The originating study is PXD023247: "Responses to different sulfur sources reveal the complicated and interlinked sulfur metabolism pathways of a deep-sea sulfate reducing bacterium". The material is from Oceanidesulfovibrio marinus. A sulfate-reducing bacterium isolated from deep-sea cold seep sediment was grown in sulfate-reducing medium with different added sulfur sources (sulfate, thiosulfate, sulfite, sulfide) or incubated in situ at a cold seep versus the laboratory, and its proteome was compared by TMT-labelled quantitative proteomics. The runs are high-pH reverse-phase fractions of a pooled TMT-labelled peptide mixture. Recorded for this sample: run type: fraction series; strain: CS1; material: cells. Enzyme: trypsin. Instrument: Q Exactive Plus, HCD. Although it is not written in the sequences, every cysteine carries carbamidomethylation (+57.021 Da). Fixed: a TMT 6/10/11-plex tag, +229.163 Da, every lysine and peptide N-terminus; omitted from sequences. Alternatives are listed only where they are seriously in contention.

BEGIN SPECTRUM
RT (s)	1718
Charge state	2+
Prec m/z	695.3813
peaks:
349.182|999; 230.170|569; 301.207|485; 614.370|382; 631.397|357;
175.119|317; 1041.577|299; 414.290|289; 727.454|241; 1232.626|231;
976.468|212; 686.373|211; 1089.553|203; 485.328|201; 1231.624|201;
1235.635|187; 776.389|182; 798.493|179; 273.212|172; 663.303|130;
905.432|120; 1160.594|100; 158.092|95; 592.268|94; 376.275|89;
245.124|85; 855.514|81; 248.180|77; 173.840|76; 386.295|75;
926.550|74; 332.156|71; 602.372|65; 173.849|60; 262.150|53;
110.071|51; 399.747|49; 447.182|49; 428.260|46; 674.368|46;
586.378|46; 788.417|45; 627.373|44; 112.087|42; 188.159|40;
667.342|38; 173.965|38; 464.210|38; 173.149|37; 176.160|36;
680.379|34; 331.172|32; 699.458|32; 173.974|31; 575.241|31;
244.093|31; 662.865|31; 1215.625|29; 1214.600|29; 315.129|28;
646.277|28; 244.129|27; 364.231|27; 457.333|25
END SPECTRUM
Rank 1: ALAEIAGADSSR
Reliability: very high, 99%
Chemical formula: C55[13C]4H101N16[15N]O21; Precursor mass error: +1.3 ppm; Cleavages seen: 11 of 11; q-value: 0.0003; Protein match: 5'-deoxynucleotidase (DQK91_00185, A0A6P1ZMX5); Protein positions: 59-70; Precursor neutral mass: 1388.748 Da; Peptide ends: one end was not made by the enzyme; Stretches of unproven order: none
Peaks accounted for: y1 (175.119) | y2 (262.150) | y3 (349.182) | y4 (464.210) | y6 (592.268) | y7 (663.303) | y7^2 (332.156) | y8 (776.389) | y9 (905.432) | y10 (976.468) | y11 (1089.553) | b1 (301.207) | b2 (414.290) | b3 (485.328) | b4 (614.370) | b5 (727.454) | b6 (798.493) | b7 (855.514) | b8 (926.550) | b9 (1041.577) | y1-17 (158.092) | y2-17 (245.124) | y3-18 (331.172) | y4-17 (447.182) | y6-17 (575.241) | y7-17 (646.277) | a1 (273.212) | a2 (386.295) | a3 (457.333) | a4 (586.378) | a5 (699.458) | parent-18^2 (686.373) | int GAD (244.093) | int AGAD (315.129) | R-17 immonium (112.087) | tag ion (230.170)